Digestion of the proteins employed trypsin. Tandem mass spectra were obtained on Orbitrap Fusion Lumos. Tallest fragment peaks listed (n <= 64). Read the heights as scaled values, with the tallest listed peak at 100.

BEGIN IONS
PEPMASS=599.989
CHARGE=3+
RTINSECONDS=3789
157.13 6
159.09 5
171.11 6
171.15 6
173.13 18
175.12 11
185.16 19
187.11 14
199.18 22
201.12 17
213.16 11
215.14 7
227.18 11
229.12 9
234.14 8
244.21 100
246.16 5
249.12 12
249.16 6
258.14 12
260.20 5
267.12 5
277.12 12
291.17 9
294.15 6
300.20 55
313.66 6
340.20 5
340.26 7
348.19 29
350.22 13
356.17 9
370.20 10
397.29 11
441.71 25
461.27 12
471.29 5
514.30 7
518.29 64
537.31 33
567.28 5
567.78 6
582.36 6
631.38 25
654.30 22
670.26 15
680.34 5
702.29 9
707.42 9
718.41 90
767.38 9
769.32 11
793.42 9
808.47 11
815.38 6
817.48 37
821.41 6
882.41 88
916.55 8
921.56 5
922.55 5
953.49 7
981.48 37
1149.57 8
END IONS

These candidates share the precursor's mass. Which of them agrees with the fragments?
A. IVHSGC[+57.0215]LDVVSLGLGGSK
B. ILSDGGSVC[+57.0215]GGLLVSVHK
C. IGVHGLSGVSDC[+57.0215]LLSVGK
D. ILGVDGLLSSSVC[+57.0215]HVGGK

Option: A; peptide: IVHSGC[+57.0215]LDVVSLGLGGSK. b and y ions matched: 16 for A, 1 for B, 1 for C and 1 for D.

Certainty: near certain
Marked peaks:
y2	234.14
y3	291.17
y4	348.19
y5	461.27
y6	518.29
y7	631.38
y8	718.41
y9	817.48
y10	916.55
b2	213.16
b3	350.22
b6	654.30
b7	767.38
b8	882.41
b8²⁺	441.71
b9	981.48
b11-H2O	1149.57
a2	185.16
a9	953.49
int. LG	171.11
int. SL-CO	173.13
int. VS	187.11
int. SL	201.12
int. LD	229.12
int. SLG	258.14